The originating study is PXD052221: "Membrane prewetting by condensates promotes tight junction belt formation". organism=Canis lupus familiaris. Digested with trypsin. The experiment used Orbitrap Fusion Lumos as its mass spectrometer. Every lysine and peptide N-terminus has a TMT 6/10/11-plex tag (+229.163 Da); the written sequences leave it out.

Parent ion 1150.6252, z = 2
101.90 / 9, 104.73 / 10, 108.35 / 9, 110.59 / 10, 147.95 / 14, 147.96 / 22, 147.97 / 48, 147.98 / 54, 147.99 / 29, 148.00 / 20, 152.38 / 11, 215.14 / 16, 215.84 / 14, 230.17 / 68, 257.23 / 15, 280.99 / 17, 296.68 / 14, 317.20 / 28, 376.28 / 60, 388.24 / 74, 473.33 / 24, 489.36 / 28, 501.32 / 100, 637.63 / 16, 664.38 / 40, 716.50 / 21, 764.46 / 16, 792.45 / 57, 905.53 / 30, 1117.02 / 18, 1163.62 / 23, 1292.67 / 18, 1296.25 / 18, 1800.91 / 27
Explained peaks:
- y1 +K, 376.28
- y2 +L, 489.36
- y4 +NL, 716.50
- b1 +S, 317.20
- b2 +A, 388.24
- b3 +I, 501.32
- b4 +Y, 664.38
- b5 +Q, 792.45
- b6 +L, 905.53
- b8 +EE, 1163.62
- b9 +E, 1292.67
- a3, 473.33
- intact tag, 230.17
Best match: SAIYQLEEEYENLLK
Confidence in the match: near certain
Also possible: n/a
Calculated mass: 2299.2353 Da
Precursor mass error: +0.2 ppm
Cleavages seen: 11 of 14
Measured neutral mass: 2299.236 Da
Stretches of unproven order: Y10-E11, N12-L13